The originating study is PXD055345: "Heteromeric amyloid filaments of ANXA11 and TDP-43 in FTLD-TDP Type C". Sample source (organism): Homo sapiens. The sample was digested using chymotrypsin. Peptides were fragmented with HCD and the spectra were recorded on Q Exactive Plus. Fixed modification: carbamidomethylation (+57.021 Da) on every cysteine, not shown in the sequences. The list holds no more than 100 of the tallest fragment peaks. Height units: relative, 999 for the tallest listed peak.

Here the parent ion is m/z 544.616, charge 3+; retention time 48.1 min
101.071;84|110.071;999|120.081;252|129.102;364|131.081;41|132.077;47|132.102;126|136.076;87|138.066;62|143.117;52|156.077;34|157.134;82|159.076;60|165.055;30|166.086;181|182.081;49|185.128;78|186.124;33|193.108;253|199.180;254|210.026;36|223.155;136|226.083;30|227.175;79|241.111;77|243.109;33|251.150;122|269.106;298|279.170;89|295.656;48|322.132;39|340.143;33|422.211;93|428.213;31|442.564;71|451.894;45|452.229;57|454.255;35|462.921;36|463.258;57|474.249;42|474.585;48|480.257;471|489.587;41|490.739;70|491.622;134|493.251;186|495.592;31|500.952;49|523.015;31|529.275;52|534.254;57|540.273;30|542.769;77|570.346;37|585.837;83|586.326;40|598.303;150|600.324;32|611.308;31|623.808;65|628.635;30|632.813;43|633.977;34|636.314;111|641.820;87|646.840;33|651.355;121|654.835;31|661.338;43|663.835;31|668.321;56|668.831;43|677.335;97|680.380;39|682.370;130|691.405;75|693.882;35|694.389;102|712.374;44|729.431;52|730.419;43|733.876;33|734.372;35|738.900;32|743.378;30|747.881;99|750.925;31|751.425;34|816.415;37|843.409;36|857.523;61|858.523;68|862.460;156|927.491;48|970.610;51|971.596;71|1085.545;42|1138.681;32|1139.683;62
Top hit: HMAIQRQDSKSALF
Match probability: 0.99
Alternative assignments: nothing close
Formula: C70H114N22O21S
Theoretical neutral mass: 1630.8250 Da
Intensity explained: 34%
Backbone bonds with an ion: 9 of 13
Source protein: Rabankyrin-5 (ANKFY1, Q9P2R3)
Protein positions: 627-640
Taxon: Homo sapiens
Peaks accounted for:
y(1): 166.086
y(2): 279.170
y(12)²⁺: 682.370
y(13)²⁺: 747.881
b(2): 269.106
b(3): 340.143
b(8)²⁺: 490.739
b(9)²⁺: 534.254
b(10)²⁺: 598.303
b(11)²⁺: 641.820
b(12)²⁺: 677.335
b(13)²⁺: 733.876
b(3)-H2O: 322.132
b(11)-H2O²⁺: 632.813
b(12)-NH3²⁺: 668.831
a(2): 241.111
p²⁺: 816.415
immonium Q: 101.071
immonium H: 110.071
immonium F: 120.081
b(13)²⁺+i: 734.372